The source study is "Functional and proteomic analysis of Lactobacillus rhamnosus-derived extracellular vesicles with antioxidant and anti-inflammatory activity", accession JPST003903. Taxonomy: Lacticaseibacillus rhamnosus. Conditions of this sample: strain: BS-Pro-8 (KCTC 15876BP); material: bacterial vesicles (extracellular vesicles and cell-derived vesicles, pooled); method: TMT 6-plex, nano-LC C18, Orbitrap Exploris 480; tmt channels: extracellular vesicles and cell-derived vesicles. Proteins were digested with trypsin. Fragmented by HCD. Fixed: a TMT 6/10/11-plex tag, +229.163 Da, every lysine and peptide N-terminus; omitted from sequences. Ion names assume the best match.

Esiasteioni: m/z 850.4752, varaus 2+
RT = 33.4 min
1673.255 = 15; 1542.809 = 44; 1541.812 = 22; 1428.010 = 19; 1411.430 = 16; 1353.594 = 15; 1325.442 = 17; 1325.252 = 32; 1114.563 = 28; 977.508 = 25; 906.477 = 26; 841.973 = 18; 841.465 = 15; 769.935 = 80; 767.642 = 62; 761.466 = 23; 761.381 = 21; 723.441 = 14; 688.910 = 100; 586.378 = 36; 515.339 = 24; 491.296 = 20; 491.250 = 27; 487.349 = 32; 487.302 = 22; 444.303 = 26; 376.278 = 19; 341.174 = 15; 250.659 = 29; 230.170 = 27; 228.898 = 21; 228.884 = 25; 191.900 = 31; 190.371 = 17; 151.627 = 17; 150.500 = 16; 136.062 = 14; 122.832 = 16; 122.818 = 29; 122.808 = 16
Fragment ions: b4 (586.378), a3 (487.349), y9 (1114.563), intact tag (230.170), b2 (444.303), y7 (906.477), y8 (977.508), b3 (515.339), y3-NH3 (487.302), y1 (376.278), p-NH3²⁺ (841.973), p-H2O²⁺ (841.465), b5 (723.441)
Peptide matches:
- TIAAHAGEESGAK, probability 99%
PTMs: only the fixed ones; Monoisotopic mass: 1698.9306 Da; Share of listed intensity explained: 29%; Bond coverage: 6 of 12; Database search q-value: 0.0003; Neutral mass: 1698.936 Da